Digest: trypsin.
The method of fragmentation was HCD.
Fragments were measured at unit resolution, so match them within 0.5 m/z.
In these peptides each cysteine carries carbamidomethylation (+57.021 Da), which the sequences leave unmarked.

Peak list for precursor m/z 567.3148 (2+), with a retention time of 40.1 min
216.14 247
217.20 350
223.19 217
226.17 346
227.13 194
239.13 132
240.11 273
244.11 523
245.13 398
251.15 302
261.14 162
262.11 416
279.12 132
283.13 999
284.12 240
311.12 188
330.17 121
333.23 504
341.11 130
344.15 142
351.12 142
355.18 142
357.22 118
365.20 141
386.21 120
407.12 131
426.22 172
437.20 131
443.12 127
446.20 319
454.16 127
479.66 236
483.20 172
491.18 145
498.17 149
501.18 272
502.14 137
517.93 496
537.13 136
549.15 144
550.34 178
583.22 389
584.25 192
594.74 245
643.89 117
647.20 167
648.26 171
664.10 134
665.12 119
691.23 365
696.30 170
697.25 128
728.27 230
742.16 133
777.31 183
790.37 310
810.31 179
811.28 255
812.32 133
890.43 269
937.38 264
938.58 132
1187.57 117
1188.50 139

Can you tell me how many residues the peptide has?
11 amino acid residues.

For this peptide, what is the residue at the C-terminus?
K (lysine).

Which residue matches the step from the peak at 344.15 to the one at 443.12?
Observed 98.97, residue mass 99.07, matched to valine (V).

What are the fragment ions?
y3 at 333.23, y10^2 at 517.93, y2 at 262.11, y7 at 691.23, y8 at 790.37, y9 at 937.38, y5 at 491.18, b3 at 344.15, b4 at 443.12

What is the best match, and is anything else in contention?
VPFVSLGTADK
Probability correct: 0.99

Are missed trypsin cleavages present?
No, none.

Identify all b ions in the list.
b3 and b4.